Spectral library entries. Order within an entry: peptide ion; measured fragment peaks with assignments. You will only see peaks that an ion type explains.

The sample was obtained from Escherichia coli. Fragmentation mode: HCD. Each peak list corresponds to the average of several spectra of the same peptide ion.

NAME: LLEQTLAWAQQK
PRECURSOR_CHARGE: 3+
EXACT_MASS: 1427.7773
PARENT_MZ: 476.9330
159.092 (100.0) "imm(W)"
474.267 (93.7) "y(4)"
660.346 (72.3) "y(5)"
731.383 (69.7) "y(6)"
199.180 (46.1) "a(2)"
129.102 (40.0) "y(1)-H2O"
585.326 (31.3) "b(5)"
227.175 (28.9) "b(2)"
386.205 (28.2) "y(3)-NH3"
275.171 (28.0) "y(2)"
567.314 (27.5) "b(5)-H2O"
258.145 (26.8) "y(2)-NH3"
341.145 (25.8) "internal EQT-H2O"
385.220 (23.5) "y(3)-H2O"
101.071 (23.0) "imm(Q)"
322.163 (21.9) "y(5)-NH3 2+"
147.113 (21.4) "y(1)"
240.098 (20.7) "internal EQ-H2O"
257.161 (18.1) "y(2)-H2O"
215.139 (16.8) "internal TL"
212.103 (16.7) "internal QT-H2O"
258.107 (16.0) "internal EQ"
200.103 (15.5) "internal AQ"
403.233 (15.1) "y(3)"
243.134 (14.2) "internal LE"
130.086 (12.4) "y(1)-NH3"
356.218 (10.2) "b(3)"
484.277 (10.1) "b(4)"
257.124 (10.1) "internal QQ"
187.144 (9.8) "internal TL-CO"
328.161 (9.0) "internal AQQ"
230.113 (8.9) "internal QT"
102.055 (8.6) "imm(E)"
359.156 (8.2) "internal EQT"
457.238 (7.6) "y(4)-NH3"
343.198 (7.6) "internal QTL"
330.677 (7.4) "y(5) 2+"
197.129 (7.2) "internal TL-H2O"
END
Est. probability: 99%

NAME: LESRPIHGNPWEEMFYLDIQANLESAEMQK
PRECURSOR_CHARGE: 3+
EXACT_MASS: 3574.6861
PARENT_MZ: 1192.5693
773.374 (100.0) "b(13) 2+"
1120.534 (90.3) "y(10)"
912.427 (79.1) "b(15) 2+"
838.895 (78.6) "b(14) 2+"
1108.018 (73.0) "b(18) 2+"
1004.532 (69.0) "b(9)"
1476.699 (62.7) "y(13)"
993.965 (60.1) "b(16) 2+"
1050.499 (58.9) "b(17) 2+"
1049.490 (49.2) "y(9)"
1248.584 (48.1) "y(11)"
1589.789 (45.6) "y(14)"
693.323 (35.6) "y(6)"
833.446 (33.9) "b(7)"
1361.654 (32.7) "y(12)"
1164.557 (31.6) "b(19) 2+"
822.366 (31.4) "y(7)"
1590.769 (28.1) "y(14) isotope"
709.353 (23.1) "b(12) 2+ isotope"
708.851 (22.3) "b(12) 2+"
644.328 (22.1) "b(11) 2+"
406.210 (22.0) "y(3)"
935.438 (21.9) "y(8)"
1752.829 (21.4) "y(15)"
1229.068 (19.1) "y(20)-H2O 2+"
535.252 (17.7) "y(4)"
1823.846 (17.6) "b(15)"
END
Est. probability: 99%